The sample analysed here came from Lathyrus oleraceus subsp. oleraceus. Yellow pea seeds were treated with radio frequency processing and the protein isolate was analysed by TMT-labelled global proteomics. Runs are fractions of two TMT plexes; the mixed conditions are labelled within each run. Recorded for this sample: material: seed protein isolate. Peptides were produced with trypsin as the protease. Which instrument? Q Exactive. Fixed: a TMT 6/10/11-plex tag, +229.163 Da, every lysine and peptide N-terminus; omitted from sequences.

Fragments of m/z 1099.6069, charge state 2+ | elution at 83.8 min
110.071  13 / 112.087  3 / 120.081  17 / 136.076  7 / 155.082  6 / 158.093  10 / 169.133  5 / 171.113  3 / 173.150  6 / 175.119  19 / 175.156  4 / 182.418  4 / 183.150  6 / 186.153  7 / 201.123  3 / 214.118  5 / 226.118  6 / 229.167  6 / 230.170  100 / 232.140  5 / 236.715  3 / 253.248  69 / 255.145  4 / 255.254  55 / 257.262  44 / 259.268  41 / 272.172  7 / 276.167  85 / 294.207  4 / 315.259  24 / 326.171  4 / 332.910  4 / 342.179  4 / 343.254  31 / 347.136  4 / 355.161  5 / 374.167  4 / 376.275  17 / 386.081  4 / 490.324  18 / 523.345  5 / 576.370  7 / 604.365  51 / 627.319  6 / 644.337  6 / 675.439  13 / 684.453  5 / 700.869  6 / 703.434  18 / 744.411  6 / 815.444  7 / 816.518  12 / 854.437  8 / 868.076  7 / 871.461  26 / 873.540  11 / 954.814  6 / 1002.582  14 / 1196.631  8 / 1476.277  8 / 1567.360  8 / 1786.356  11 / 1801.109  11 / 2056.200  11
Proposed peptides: {"IFNVLGEPIDNLGPVDTR": "99%"}
Modified residues: only the fixed ones
Chemical formula: C96[13C]4H161N24[15N]O30
Calculated monoisotopic mass: 2197.1946 Da
Bond coverage: 11 of 17
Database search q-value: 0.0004
Order not shown by the fragments: P8-D10, N11-L12, G13-D16
Marked peaks:
230.170: tag ion
276.167: y2
604.365: b3
343.254: b1
871.461: y8
315.259: a1
175.119: y1
490.324: b2
703.434: b4
120.081: Imm-F
1002.582: b7
675.439: a4
816.518: b5
873.540: b6
158.093: y1-NH3
1196.631: y11
854.437: y8-NH3
576.370: a3
644.337: y6
155.082: int GP
214.118: int NV
374.167: y3-NH3
326.171: int PID
112.087: Imm-R-NH3
171.113: int LG